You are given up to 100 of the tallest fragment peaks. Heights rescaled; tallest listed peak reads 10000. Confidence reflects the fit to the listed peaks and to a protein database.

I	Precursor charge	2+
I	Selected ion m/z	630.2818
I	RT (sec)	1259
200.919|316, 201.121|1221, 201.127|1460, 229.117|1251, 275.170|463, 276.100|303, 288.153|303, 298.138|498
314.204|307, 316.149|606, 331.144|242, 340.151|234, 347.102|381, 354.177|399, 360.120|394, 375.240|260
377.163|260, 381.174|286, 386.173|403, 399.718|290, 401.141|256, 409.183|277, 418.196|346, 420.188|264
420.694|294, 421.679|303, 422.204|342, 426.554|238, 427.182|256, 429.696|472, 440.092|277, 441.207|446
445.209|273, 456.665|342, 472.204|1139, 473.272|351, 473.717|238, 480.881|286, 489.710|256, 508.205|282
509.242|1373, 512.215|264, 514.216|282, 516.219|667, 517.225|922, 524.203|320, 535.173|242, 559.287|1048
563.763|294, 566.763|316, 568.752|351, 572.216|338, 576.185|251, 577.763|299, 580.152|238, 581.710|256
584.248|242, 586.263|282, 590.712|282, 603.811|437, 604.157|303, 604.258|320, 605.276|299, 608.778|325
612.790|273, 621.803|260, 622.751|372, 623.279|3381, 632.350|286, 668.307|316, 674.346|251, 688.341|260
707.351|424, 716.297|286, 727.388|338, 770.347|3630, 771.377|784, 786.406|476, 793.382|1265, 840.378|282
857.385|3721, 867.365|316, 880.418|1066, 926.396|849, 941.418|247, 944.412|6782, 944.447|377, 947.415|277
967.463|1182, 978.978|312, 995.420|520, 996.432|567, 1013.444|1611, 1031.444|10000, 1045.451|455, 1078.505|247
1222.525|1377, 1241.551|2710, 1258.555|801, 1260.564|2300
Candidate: DISSSFNSM[Oxidation]GAK
Reliability: secure, 99%
Molecular formula: C51H82N14O21S; Precursor error: -0.7 ppm; Intensity explained: 54%; Bond coverage: 8 of 11; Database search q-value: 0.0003; Precursor neutral mass: 1258.549 Da
Assigned peaks: 275.170 = y3; 422.204 = y4; 509.242 = y5; 623.279 = y6; 770.347 = y7; 857.385 = y8; 944.412 = y9; 1031.444 = y10; 516.219 = y10^2+; 229.117 = b2; 316.149 = b3; 605.276 = y6-18; 377.163 = y7-17^2+; 793.382 = y8-64; 420.188 = y8-18^2+; 926.396 = y9-18; 1013.444 = y10-18; 563.763 = y11-18^2+; 298.138 = b3-18; 472.204 = b5-18; 201.121 = a2; 288.153 = a3; 276.100 = int M[Oxidation]GA

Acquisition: The sample was obtained from Caulobacter vibrioides NA1000. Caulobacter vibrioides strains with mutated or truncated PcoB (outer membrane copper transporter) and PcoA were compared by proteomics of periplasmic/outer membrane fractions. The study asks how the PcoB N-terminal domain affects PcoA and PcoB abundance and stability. Sample details: strain: NA1000; medium: PYE. The peptides result from digestion with trypsin. Mass spectrometer used: timsTOF Pro.